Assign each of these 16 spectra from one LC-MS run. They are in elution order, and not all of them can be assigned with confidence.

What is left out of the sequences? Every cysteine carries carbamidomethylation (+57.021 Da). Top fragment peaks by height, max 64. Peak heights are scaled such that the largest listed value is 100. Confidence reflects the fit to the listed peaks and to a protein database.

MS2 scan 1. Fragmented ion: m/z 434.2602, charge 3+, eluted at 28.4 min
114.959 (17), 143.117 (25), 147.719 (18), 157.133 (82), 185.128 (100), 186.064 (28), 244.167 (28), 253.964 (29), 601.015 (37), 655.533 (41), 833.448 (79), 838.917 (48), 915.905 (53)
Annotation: 157.133 (a2) | 185.128 (b2) | 244.167 (y2) | 833.448 (y7)
Candidates, best first:
* LAIAVSLM[+15.9949]NKPK (probable)

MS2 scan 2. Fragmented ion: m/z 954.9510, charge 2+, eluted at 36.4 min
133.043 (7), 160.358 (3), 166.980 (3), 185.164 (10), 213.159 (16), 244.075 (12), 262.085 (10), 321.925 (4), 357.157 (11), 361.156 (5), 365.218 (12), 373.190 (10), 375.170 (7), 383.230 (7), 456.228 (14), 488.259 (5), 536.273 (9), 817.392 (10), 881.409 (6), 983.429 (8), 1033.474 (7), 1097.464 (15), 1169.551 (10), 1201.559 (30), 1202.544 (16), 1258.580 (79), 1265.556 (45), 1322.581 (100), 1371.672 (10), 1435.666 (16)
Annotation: 133.043 (imm. C(cam)) | 185.164 (a2) | 213.159 (b2) | 244.075 (CT-H2O internal) | 262.085 (CT internal) | 357.157 (CTI-H2O internal) | 361.156 (VCT internal) | 373.190 (b3) | 375.170 (CTI internal) | 456.228 (b4-H2O) | 536.273 (y4) | 817.392 (y7-CH4SO) | 1033.474 (y9-CH4SO) | 1097.464 (y9) | 1201.559 (y11-CH4SO) | 1258.580 (y12-CH4SO) | 1265.556 (y11) | 1322.581 (y12) | 1435.666 (y13)
Candidates, best first:
* IVCTIGPASESEEM[+15.9949]IEK (secure)
Species: Staphylococcus aureus

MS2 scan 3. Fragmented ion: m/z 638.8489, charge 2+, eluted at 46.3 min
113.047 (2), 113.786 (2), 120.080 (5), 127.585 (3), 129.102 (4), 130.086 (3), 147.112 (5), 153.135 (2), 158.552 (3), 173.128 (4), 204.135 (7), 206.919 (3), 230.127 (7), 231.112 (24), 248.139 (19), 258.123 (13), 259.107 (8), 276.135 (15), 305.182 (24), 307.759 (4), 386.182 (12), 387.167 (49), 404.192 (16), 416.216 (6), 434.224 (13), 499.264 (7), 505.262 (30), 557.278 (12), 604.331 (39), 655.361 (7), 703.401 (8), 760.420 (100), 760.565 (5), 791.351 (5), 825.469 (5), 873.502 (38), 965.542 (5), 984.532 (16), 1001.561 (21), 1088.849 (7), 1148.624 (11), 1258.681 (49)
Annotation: 120.080 (imm. F) | 129.102 (y1-H2O) | 130.086 (y1-NH3) | 147.112 (y1) | 204.135 (y2) | 248.139 (a2) | 258.123 (b2-H2O) | 259.107 (b2-NH3) | 276.135 (b2) | 305.182 (y3) | 386.182 (b3-H2O) | 387.167 (b3-NH3) | 404.192 (b3) | 416.216 (y4-H2O) | 434.224 (y4) | 499.264 (b4-H2O) | 505.262 (y5) | 557.278 (b5-NH3) | 604.331 (y6) | 655.361 (b6-H2O) | 703.401 (y7) | 760.420 (y8) | 825.469 (b8-H2O) | 873.502 (y9) | 984.532 (y10-NH3) | 1001.561 (y10) | 1148.624 (y11)
Candidates, best first:
* QFQIGVVAETGK (secure)
Species: Staphylococcus aureus

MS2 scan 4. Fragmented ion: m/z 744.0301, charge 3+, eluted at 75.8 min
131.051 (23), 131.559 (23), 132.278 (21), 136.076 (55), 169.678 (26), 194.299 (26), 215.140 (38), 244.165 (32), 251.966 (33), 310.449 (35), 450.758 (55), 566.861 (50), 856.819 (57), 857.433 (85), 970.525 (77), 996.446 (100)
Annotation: 136.076 (imm. Y) | 215.140 (IT internal) | 857.433 (b8) | 970.525 (b9) | 996.446 (y9)
Candidates, best first:
* KEGNDISIITYGAM[+15.9949]VQESMK (uncertain)
* KEGNDISIITYGAMVQESM[+15.9949]K (outside chance)
Positional isomers that this scan does not fully resolve.

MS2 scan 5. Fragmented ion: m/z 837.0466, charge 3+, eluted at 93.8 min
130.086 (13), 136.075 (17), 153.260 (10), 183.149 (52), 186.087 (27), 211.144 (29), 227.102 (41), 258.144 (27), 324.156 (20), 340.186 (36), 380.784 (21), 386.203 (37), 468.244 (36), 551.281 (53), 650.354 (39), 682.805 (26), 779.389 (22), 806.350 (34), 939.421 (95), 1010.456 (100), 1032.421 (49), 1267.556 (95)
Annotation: 130.086 (y1-NH3) | 183.149 (PI-CO internal) | 186.087 (b2) | 211.144 (PI internal) | 227.102 (PE internal) | 258.144 (y2-NH3) | 324.156 (PEP internal) | 340.186 (EPI internal) | 386.203 (y3-H2O) | 468.244 (PIEQ internal) | 551.281 (y4) | 650.354 (y5) | 779.389 (y6) | 939.421 (y7) | 1010.456 (y8) | 1032.421 (b10) | 1267.556 (y10)
Candidates, best first:
* NAGVDM[+15.9949]TTPEPIEQACEVFEQK (probable)
Species: Staphylococcus aureus

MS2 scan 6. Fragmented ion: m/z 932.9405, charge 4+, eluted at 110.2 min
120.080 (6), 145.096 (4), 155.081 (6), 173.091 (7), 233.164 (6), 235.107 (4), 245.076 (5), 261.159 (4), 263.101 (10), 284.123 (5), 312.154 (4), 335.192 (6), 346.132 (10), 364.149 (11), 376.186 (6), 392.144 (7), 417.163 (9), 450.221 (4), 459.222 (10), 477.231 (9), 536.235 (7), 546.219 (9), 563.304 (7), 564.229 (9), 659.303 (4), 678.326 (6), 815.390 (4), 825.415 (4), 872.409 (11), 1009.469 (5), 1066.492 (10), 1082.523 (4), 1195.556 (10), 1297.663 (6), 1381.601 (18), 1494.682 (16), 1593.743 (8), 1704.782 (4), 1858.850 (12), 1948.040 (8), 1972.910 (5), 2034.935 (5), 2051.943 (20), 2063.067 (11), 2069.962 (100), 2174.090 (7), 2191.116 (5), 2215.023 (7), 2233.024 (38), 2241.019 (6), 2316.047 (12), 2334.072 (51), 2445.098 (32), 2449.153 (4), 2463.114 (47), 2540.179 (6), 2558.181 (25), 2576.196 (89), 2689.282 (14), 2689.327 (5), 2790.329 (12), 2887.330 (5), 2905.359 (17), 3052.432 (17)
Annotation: 120.080 (imm. F) | 145.096 (a2) | 155.081 (b2-H2O) | 173.091 (b2) | 233.164 (FI-CO internal) | 235.107 (DF-CO internal) | 245.076 (ED internal) | 261.159 (FI internal) | 263.101 (DF internal) | 284.123 (b3-H2O) | 335.192 (y3) | 364.149 (FDT internal) | 376.186 (DFI internal) | 392.144 (EDF internal) | 417.163 (b4) | 450.221 (y4) | 477.231 (IFDT internal) | 536.235 (a5) | 546.219 (b5-H2O) | 563.304 (y5) | 564.229 (b5) | 659.303 (b6-H2O) | 678.326 (y6) | 815.390 (y7) | 872.409 (y8) | 1009.469 (y9) | 1066.492 (y10) | 1381.601 (y13) | 1494.682 (y14) | 1593.743 (y15) | 1704.782 (y16-NH3) | 1858.850 (y17) | 1972.910 (y18) | 2051.943 (y19-H2O) | 2069.962 (y19) | 2215.023 (y20-H2O) | 2233.024 (y20) | 2316.047 (y21-H2O) | 2334.072 (y21) | 2445.098 (y22-H2O) | 2463.114 (y22) | 2558.181 (y23-H2O) | 2576.196 (y23) | 2689.282 (y24) | 2790.329 (y25) | 2887.330 (y26-H2O) | 2905.359 (y26) | 3052.432 (y27)
Candidates, best first:
* ATEDFIFDTILETYPNHQVLGEEGHGHDIDTSK (secure)

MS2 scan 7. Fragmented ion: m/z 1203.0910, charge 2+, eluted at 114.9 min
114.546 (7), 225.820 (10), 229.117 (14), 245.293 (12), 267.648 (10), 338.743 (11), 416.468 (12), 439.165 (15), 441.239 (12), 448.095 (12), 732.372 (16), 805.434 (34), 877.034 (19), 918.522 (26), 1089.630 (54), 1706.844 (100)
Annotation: 229.117 (b2) | 1706.844 (y14)
Candidates, best first:
* LDEVEIPYQTLEQDDIESIR (uncertain)

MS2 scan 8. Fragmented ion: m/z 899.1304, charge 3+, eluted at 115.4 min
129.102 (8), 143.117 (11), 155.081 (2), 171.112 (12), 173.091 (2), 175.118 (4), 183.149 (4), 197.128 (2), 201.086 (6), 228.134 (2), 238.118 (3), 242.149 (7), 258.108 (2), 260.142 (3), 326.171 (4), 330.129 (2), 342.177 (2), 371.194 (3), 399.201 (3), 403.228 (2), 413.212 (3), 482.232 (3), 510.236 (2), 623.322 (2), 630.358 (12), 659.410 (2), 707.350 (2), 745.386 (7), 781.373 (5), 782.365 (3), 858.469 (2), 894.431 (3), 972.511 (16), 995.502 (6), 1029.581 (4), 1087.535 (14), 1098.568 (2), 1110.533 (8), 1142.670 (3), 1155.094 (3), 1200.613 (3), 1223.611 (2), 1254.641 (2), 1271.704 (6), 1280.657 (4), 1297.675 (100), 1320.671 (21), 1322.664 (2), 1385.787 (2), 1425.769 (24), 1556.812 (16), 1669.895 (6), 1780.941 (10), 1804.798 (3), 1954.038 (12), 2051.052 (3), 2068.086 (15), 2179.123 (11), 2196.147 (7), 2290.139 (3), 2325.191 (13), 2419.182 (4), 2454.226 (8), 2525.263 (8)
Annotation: 143.117 (a2) | 171.112 (b2) | 173.091 (AE-CO internal) | 175.118 (y1) | 201.086 (AE internal) | 228.134 (VQ internal) | 242.149 (b3) | 258.108 (EQ internal) | 260.142 (MK internal) | 326.171 (PID internal) | 330.129 (AEE internal) | 371.194 (b4) | 399.201 (QNGV internal) | 403.228 (y3) | 630.358 (y5) | 745.386 (y6) | 858.469 (y7) | 972.511 (y8) | 1087.535 (y9) | 1098.568 (y19++) | 1200.613 (y10) | 1280.657 (y11-NH3) | 1297.675 (y11) | 1425.769 (y12) | 1556.812 (y13) | 1669.895 (y14) | 1780.941 (y15-NH3) | 1954.038 (y17) | 2051.052 (y18-NH3) | 2068.086 (y18) | 2179.123 (y19-NH3) | 2196.147 (y19) | 2325.191 (y20) | 2454.226 (y21) | 2525.263 (y22)
Candidates, best first:
* GLAEEQNGVQLMKPIDNLDNLLDR (secure)
Species: Staphylococcus aureus
Probable co-eluting peptide: QTAAQFGDFHVM[+15.9949]VNNAGLGPTTPIDTITEEQFK [z=4] - 781.373 (y6) | 995.502 (y8) | 1110.533 (y9) | 1223.611 (y10) | 1320.671 (y11) | 1804.798 (b17)

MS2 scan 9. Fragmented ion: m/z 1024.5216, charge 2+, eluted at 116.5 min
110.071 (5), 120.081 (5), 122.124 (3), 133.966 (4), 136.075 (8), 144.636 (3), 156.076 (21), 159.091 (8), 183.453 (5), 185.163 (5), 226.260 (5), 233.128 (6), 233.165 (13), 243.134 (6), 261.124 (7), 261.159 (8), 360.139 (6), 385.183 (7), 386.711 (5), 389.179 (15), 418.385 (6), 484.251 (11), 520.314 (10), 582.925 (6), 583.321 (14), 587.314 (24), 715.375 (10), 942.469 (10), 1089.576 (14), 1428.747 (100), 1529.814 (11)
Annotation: 120.081 (imm. F) | 233.165 (a2) | 243.134 (IE internal) | 261.159 (b2) | 360.139 (EET internal) | 587.314 (y5) | 715.375 (y6) | 942.469 (y16-NH3++) | 1089.576 (y9) | 1428.747 (y12) | 1529.814 (y13)
Candidates, best first:
* FIEETPELFNIQPSLDR (probable)

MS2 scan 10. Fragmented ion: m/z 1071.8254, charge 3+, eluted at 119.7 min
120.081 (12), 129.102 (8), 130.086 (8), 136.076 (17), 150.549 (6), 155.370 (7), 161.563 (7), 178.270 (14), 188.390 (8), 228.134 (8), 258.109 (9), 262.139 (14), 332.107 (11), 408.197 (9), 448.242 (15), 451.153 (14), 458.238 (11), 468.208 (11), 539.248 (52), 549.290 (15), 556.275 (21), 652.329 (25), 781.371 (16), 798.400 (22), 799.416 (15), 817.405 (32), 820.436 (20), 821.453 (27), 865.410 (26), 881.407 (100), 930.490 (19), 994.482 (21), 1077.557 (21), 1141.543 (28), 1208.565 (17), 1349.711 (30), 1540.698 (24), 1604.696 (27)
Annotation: 120.081 (imm. F) | 129.102 (y1-H2O) | 130.086 (y1-NH3) | 262.139 (y2) | 332.107 (SED internal) | 448.242 (y4) | 468.208 (b4-NH3) | 539.248 (b5-NH3) | 549.290 (y5) | 556.275 (b5) | 652.329 (b6-NH3) | 781.371 (b7-NH3) | 798.400 (b7) | 817.405 (y8-CH4SO) | 881.407 (y8) | 930.490 (y9-CH4SO) | 994.482 (y9) | 1077.557 (y10-CH4SO) | 1141.543 (y10)
Candidates, best first:
* QLENAIEIAGNAGDDVSEDMFIGM[+15.9949]QTSVDK (probable)
Species: Staphylococcus aureus

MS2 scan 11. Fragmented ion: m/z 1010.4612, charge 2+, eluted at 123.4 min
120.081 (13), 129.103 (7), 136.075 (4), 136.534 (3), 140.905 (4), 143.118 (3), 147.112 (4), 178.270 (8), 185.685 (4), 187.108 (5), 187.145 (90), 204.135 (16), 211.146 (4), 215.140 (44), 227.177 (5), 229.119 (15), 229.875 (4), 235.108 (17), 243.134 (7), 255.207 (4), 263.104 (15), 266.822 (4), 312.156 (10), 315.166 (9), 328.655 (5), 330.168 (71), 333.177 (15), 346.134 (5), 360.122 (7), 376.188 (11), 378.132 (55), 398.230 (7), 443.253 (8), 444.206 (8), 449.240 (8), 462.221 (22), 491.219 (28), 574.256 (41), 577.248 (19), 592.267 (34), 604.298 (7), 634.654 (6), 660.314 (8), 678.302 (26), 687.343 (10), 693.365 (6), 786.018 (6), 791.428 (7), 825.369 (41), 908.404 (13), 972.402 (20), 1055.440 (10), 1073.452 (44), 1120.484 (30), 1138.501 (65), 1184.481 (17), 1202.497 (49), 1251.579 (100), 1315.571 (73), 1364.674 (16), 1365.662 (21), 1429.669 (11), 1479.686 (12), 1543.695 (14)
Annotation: 120.081 (imm. F) | 129.103 (y1-H2O) | 147.112 (y1) | 187.108 (y2-NH3) | 187.145 (a2) | 204.135 (y2) | 215.140 (b2) | 227.177 (IL internal) | 229.119 (LD internal) | 235.108 (DF-CO internal) | 243.134 (LE internal) | 263.104 (DF internal) | 312.156 (b3-H2O) | 315.166 (y3-H2O) | 330.168 (b3) | 333.177 (y3) | 376.188 (LDF internal) | 378.132 (DFD internal) | 444.206 (y4-H2O) | 462.221 (y4) | 491.219 (LDFD internal) | 574.256 (b5-H2O) | 577.248 (y5) | 592.267 (b5) | 678.302 (y6) | 687.343 (b6-H2O) | 825.369 (y7) | 908.404 (y8-CH4SO) | 972.402 (y8) | 1055.440 (y9-H2O) | 1073.452 (y9) | 1138.501 (y10-CH4SO) | 1184.481 (y10-H2O) | 1202.497 (y10) | 1251.579 (y11-CH4SO) | 1315.571 (y11) | 1479.686 (y13-CH4SO) | 1543.695 (y13)
Candidates, best first:
* TLDFDILETM[+15.9949]FTDEEGK (secure)

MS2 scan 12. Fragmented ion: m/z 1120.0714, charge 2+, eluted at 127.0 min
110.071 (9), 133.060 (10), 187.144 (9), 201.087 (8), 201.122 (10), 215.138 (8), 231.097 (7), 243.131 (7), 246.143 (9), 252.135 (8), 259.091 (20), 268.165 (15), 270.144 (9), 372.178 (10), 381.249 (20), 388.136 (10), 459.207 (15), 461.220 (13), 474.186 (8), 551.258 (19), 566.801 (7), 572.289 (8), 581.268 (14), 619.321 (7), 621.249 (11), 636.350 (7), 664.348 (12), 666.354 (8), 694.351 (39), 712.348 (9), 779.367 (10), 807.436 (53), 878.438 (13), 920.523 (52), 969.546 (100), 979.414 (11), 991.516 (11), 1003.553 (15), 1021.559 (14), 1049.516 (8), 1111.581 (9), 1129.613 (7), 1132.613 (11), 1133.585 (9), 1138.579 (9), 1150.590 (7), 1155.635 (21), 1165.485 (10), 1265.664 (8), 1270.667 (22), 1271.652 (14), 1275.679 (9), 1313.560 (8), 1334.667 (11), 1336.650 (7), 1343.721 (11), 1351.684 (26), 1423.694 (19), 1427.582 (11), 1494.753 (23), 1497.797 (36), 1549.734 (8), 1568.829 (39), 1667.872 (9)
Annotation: 110.071 (imm. H) | 372.178 (EEL internal) | 388.136 (EEE internal) | 566.801 (b11-H2O++) | 581.268 (b6) | 619.321 (b12++) | 666.354 (a7) | 694.351 (b7) | 712.348 (b14++) | 807.436 (b8) | 920.523 (b9) | 1003.553 (b10-H2O) | 1021.559 (b10) | 1132.613 (b11-H2O) | 1150.590 (b11) | 1334.667 (b13-H2O) | 1423.694 (b14) | 1494.753 (b15)
Candidates, best first:
* AGHTVDIILTESDAAEEELLL (probable)
Species: Staphylococcus aureus

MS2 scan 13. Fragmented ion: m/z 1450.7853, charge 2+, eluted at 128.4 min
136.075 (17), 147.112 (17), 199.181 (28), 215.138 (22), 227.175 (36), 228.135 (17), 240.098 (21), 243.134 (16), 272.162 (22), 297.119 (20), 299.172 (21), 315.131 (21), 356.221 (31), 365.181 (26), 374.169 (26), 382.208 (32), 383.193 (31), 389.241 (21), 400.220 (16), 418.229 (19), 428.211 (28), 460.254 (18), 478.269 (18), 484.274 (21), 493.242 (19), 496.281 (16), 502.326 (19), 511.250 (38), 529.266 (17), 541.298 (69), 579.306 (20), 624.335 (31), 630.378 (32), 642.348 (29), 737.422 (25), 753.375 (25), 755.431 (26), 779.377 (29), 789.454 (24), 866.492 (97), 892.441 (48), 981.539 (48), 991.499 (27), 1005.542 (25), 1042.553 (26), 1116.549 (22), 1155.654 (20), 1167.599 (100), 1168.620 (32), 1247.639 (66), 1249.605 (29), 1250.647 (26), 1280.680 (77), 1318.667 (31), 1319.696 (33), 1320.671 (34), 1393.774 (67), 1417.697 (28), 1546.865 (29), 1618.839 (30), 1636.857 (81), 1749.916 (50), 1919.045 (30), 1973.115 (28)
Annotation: 147.112 (y1) | 199.181 (a2) | 215.138 (LT internal) | 227.175 (b2) | 228.135 (LN internal) | 243.134 (IE internal) | 272.162 (GLT internal) | 297.119 (EQG-H2O internal) | 299.172 (QGL internal) | 315.131 (EQG internal) | 356.221 (b3) | 389.241 (y3) | 400.220 (QGLT internal) | 428.211 (IEQG internal) | 484.274 (b4) | 502.326 (y4) | 541.298 (b5) | 624.335 (PEGLLN internal) | 630.378 (y5) | 737.422 (b7-H2O) | 755.431 (b7) | 981.539 (b9) | 1167.599 (y10) | 1247.639 (b23-H2O++) | 1280.680 (y11) | 1393.774 (y12) | 1618.839 (y14-H2O) | 1636.857 (y14) | 1749.916 (y15)
Candidates, best first:
* LIEQGLTPEGLLNEILGEDHVQILEK (secure)
Species: Staphylococcus aureus

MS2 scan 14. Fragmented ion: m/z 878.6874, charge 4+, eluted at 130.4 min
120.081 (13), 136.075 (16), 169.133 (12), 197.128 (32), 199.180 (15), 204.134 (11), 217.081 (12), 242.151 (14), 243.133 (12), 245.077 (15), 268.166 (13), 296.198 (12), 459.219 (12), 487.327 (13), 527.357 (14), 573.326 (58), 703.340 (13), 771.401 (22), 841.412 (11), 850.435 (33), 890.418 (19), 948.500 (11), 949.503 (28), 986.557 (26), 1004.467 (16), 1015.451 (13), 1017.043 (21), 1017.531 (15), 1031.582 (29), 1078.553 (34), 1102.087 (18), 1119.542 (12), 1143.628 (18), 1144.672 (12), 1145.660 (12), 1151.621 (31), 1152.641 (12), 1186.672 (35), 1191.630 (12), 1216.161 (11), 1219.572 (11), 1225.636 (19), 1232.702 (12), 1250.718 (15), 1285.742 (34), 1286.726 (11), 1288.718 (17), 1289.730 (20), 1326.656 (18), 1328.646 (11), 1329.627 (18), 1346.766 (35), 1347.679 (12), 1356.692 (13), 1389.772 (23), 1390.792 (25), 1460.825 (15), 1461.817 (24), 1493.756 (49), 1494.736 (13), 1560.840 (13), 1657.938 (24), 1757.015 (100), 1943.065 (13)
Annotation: 136.075 (imm. Y) | 217.081 (a2) | 245.077 (b2) | 841.412 (y7) | 1017.043 (y18++) | 1102.087 (y20++) | 1151.621 (y21++) | 1225.636 (y11) | 1356.692 (y12) | 1493.756 (y13)
Candidates, best first:
* DEQTSEQTYQVAVALELIHMATLVHDDVIDK (probable)

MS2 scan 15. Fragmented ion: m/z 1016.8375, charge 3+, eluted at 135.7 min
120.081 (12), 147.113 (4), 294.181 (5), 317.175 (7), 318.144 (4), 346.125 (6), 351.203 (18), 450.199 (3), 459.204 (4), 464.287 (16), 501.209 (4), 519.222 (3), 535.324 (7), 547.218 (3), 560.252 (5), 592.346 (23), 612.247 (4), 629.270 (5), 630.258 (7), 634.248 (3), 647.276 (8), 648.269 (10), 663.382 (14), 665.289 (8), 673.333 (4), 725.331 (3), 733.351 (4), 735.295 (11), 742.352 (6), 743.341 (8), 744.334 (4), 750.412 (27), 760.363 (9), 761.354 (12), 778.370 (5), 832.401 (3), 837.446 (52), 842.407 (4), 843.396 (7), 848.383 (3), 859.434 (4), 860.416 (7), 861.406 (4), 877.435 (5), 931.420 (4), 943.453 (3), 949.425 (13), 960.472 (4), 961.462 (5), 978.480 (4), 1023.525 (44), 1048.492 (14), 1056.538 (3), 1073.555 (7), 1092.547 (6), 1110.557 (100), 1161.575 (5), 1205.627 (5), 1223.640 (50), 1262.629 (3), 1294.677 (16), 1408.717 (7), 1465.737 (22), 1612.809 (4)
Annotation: 120.081 (imm. F) | 147.113 (y1) | 294.181 (y2) | 318.144 (b3-H2O) | 346.125 (TDE internal) | 351.203 (y3) | 450.199 (b4) | 464.287 (y4) | 535.324 (y5) | 547.218 (b5-NH3) | 592.346 (y6) | 647.276 (b6-H2O) | 663.382 (y7) | 665.289 (b6) | 750.412 (y8) | 760.363 (b7-H2O) | 778.370 (b7) | 837.446 (y9) | 859.434 (b8-H2O) | 860.416 (b8-NH3) | 877.435 (b8) | 960.472 (b9-H2O) | 961.462 (b9-NH3) | 978.480 (b9) | 1023.525 (y10) | 1073.555 (b10-H2O) | 1092.547 (y11-H2O) | 1110.557 (y11) | 1205.627 (y12-H2O) | 1223.640 (y12) | 1294.677 (y13) | 1408.717 (y14) | 1465.737 (y15) | 1612.809 (y16)
Candidates, best first:
* STFNNTIVTITDEFGNALSWSSAGALGFK (secure)
Species: Staphylococcus aureus

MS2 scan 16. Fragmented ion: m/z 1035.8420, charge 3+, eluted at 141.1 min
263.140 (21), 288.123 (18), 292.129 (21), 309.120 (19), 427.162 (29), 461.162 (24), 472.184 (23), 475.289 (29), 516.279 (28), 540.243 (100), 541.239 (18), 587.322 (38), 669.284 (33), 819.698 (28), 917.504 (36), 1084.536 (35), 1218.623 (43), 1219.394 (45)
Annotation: 427.162 (b4) | 475.289 (y4) | 540.243 (b5) | 669.284 (b6) | 917.504 (y9)
Candidates, best first:
* [-17.0265]-QNSNIELIASENFVSEAVMEAQGSVLTNK (uncertain)

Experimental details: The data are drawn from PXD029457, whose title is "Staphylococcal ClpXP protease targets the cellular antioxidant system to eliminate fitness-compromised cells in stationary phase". Organism(s): Staphylococcus aureus. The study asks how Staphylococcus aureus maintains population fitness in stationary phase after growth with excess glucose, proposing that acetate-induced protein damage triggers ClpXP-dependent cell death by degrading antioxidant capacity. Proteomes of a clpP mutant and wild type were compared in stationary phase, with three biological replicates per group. 100 µg protein reduced (DTT), alkylated (iodoacetamide), trypsin digested, C18 cleaned; 500 ng on 50 cm PepMap C18 nanoLC, 155 min gradient; Orbitrap Fusion Lumos DDA, HCD, MS1 120k, MS2 30k. The protein sample was treated with trypsin for digestion. Instrument used: Orbitrap Fusion Lumos.